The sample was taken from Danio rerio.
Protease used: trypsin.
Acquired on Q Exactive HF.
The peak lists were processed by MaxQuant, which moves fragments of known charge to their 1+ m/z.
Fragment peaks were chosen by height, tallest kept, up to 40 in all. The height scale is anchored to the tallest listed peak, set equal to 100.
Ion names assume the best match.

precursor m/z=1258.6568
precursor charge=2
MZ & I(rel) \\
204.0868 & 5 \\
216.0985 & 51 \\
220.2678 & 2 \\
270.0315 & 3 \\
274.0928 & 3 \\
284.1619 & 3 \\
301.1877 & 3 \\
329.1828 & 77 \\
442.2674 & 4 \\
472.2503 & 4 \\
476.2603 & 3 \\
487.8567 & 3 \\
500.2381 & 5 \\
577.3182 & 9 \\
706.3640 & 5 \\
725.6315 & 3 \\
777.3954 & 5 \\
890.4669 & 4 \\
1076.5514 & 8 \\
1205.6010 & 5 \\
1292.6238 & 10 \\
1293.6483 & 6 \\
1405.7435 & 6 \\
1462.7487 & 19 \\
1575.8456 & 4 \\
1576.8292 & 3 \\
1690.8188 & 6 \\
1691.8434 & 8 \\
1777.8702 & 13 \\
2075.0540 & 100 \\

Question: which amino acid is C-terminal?
Lysine, written K.

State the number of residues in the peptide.
Peptide length = 23 residues.

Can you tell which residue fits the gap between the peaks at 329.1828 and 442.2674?
With a residue mass of 113.0841, leucine or isoleucine (L/I) matches the gap of 113.0846.

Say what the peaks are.
577.32 = y5, 706.36 = y6 +E, 777.40 = y7 +A, 890.47 = y8 +L, 1076.55 = y9 +W, 1205.60 = y10 +E, 1292.62 = y11 +S, 1405.74 = y12 +L, 1462.75 = y13 +G, 1575.85 = y14 +L, 1777.87 = y16 +SD, 2075.05 = y19 +PSL, 216.10 = b2 +TN, 329.18 = b3 +L, 442.27 = b4 +L, 301.19 = a3, 500.24 = PSLSD internal

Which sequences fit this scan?
* TNLLPSLSDLGLSEWLAETDLTK, very high, 99%

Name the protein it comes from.
Pigment epithelium-derived factor precursor (serpinf1, Q66I20), residues 312 to 334.

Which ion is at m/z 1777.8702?
m/z 1777.8702 corresponds to y16, i.e. the last 16 residues (SDLGLSEWLAETDLTK), charge 1+.

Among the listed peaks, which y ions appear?
y5, y6, y7, y8, y9, y10, y11, y12, y13, y14, y16 and y19.

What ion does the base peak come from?
mz=2075.0540; ion=y19; description=the last 19 residues (PSLSDLGLSEWLAETDLTK), charge 1+